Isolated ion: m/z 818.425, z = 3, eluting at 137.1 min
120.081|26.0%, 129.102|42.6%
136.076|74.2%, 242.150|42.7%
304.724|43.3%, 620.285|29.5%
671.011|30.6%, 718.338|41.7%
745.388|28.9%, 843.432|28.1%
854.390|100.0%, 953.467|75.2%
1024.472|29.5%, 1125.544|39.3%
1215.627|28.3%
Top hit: GAIQTLPDKYQITAVSFSEAADK
Confidence: 90%
Mods: none
Chemical formula: C109H173N27O37
Bond coverage: 6 of 22
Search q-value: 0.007
Precursor neutral mass: 2452.253 Da
Residues the ladder does not order: G1-I3, Q4-Q11, T13-A14, S16-F17, S18-K23
Marked peaks:
120.081	imm F
129.102	y1-H2O
136.076	imm Y
242.150	b3
620.285	y6
745.388	internal-PDKYQI
854.390	y8
953.467	y9
1125.544	y11
1215.627	b11

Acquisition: Protease for the digest: trypsin. Instrument = Q Exactive.